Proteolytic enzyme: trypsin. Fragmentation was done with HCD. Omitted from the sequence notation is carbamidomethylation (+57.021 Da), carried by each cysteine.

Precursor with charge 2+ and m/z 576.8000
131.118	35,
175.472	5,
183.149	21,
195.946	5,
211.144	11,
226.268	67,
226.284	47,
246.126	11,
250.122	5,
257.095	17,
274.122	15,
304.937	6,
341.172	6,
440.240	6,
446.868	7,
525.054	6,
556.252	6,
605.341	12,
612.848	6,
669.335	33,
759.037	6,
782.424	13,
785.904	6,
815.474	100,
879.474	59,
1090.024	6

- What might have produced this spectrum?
  LCPILAM(ox)YR
Estimated probability: 99%

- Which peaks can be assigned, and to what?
  a2 = 246.126; b2 = 274.122; y7²⁺ = 440.240; y4 = 556.252; y5-CH4SO = 605.341; y5 = 669.335; y6 = 782.424; y7-CH4SO = 815.474; y7 = 879.474

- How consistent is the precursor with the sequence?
  The calculated m/z is 576.7988, so the error is +2.0 ppm.

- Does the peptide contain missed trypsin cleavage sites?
  No.